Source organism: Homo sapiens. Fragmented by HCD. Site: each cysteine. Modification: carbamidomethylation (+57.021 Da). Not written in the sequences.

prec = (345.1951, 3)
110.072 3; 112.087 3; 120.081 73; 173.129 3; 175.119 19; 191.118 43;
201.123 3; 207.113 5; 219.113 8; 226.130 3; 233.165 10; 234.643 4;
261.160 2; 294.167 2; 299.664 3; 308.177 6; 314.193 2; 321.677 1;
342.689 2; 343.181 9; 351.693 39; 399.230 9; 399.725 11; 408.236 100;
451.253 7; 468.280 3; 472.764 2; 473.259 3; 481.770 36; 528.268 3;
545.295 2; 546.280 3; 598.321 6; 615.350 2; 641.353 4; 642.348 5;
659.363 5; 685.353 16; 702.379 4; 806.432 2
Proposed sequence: AFISFHRR [confident, 98%]
Formula: C48H72N16O10
Calculated monoisotopic mass: 1032.5617 Da
Precursor error: +1.7 ppm
Explained intensity: 91%
Bond coverage: 6 of 7
Protein: Eukaryotic translation initiation factor 3 subunit G (EIF3G, O75821)
Precursor neutral mass: 1032.563 Da
Residues the ladder does not order: H6-R7
Fragment assignments: 175.119: y1+ | 468.280: y3+ | 234.643: y3++ | 615.350: y4+ | 308.177: y4++ | 702.379: y5+ | 351.693: y5++ | 408.236: y6++ | 481.770: y7++ | 219.113: b2+ | 314.193: y2-NH3+ | 451.253: y3-NH3+ | 226.130: y3-NH3++ | 598.321: y4-NH3+ | 299.664: y4-NH3++ | 342.689: y5-H2O++ | 399.230: y6-H2O++ | 399.725: y6-NH3++ | 472.764: y7-H2O++ | 473.259: y7-NH3++ | 343.181: b6-H2O++ | 191.118: a2+ | 173.129: IS-CO internal | 201.123: IS internal | 233.165: FI-CO internal | 261.160: FI internal | 294.167: HR internal | 528.268: SFHR internal | 110.072: imm. H | 112.087: imm. R-NH3 | 120.081: imm. F